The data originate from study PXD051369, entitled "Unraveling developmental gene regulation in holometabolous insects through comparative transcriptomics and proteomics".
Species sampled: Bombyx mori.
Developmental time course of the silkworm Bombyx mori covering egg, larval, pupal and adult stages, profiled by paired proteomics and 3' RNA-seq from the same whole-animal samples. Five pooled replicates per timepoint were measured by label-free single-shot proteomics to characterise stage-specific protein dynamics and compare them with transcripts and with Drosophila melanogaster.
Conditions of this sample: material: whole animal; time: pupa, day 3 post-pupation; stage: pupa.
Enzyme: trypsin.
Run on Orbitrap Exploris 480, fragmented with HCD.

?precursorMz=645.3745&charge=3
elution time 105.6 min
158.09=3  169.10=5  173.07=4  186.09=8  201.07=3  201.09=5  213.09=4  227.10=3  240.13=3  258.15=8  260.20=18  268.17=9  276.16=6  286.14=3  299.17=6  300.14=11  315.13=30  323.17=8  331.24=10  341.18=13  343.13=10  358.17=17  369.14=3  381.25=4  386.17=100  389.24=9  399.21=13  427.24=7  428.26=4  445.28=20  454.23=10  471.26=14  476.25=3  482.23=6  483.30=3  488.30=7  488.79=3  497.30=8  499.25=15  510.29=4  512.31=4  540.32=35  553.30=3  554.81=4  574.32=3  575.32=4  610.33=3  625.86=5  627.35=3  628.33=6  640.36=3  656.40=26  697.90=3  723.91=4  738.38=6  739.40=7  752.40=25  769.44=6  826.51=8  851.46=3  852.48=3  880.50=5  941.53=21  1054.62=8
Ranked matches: no reliable match
Neutral mass: 1933.102 Da